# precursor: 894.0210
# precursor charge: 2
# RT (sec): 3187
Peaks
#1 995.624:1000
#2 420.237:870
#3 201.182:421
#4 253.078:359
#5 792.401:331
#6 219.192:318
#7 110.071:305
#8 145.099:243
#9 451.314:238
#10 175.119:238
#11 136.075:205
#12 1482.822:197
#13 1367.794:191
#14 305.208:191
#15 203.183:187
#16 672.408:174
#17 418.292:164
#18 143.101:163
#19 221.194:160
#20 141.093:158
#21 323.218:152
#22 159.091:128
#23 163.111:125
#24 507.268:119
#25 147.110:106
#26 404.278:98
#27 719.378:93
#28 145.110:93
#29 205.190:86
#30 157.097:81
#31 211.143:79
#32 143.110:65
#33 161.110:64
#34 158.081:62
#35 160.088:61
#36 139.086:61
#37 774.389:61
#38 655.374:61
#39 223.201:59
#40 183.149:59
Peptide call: [iTRAQ8plex]-N[Deamidated]SVADPLLPSLLSR (low)
Peak identities: 175.119 y1, 672.408 y6, 995.624 y9, 1367.794 y13, 420.237 b1, 507.268 b2, 792.401 b5, 655.374 y6-17, 774.389 b5-18

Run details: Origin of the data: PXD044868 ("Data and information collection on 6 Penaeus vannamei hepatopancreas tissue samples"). organism=Penaeus vannamei. Sample details: material: hepatopancreas; treatment: white spot syndrome virus infection; time: 12 h post infection. enzyme=trypsin. Data acquired on Q Exactive HF.